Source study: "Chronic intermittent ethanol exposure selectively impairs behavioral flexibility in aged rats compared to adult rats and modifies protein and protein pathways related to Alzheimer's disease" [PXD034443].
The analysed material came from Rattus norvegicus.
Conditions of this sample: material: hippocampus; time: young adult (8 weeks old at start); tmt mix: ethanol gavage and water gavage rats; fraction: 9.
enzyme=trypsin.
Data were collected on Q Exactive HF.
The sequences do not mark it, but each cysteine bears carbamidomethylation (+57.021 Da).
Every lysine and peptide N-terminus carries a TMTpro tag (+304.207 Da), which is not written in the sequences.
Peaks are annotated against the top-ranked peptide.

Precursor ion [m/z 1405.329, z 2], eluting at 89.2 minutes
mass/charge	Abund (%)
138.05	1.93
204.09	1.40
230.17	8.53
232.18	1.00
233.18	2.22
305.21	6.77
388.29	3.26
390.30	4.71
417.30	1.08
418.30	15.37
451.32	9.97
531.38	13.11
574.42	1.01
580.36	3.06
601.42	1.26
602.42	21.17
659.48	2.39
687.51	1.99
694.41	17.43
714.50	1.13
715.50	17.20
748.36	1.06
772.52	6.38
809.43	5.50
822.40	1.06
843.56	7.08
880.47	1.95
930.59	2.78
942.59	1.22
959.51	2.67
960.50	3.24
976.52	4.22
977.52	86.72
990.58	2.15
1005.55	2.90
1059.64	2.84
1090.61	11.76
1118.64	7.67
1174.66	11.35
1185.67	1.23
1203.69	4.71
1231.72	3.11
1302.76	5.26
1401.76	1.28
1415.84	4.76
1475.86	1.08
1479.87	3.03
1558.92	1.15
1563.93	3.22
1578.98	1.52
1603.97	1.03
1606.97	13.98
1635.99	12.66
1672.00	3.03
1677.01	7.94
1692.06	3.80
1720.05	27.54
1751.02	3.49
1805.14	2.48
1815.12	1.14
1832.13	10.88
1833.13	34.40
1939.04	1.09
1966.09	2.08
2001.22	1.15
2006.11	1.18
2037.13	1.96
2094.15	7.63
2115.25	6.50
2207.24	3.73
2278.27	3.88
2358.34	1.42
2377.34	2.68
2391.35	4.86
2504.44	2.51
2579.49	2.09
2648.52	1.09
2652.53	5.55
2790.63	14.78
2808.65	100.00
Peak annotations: {"y_1": 451.32, "y_2": 580.36, "y_3": 694.41, "y_4": 809.43, "y_5": 880.47, "y_6": 977.52, "y_7": 1090.61, "y_8": 1203.69, "y_9": 1635.99, "y_10": 1751.02, "b_1": 418.30, "b_2": 531.38, "b_3": 602.42, "b_4": 715.50, "b_5": 772.52, "b_6": 843.56, "b_7": 930.59, "b_8": 1059.64, "b_9": 1174.66, "b_10": 1606.97, "b_11": 1720.05, "b_12": 1833.13, "b_14": 2001.22, "y_6-18": 959.51, "y_6-17": 960.50, "y_8-18": 1185.67, "b_12-18": 1815.12, "a_1": 390.30, "a_3": 574.42, "a_4": 687.51, "a_10": 1578.98, "a_11": 1692.06, "a_12": 1805.14, "int. KLI": 659.48, "whole tag": 305.21}
Proposed sequence: ILAIGASEDKLIPADNEK
Posterior probability: 0.99
Mods: only the fixed ones
Elemental formula: C107[13C]21H216N24[15N]6O38
Intensity explained: 59%
Protein: Dihydrolipoyllysine-residue acetyltransferase component of pyruvate dehydrogenase complex, mitochondrial (Dlat, P08461)
Residues: 572-589
Observed mass: 2808.643 Da
Cleavage: one end was not made by the enzyme
Order not fixed by the main ion series: none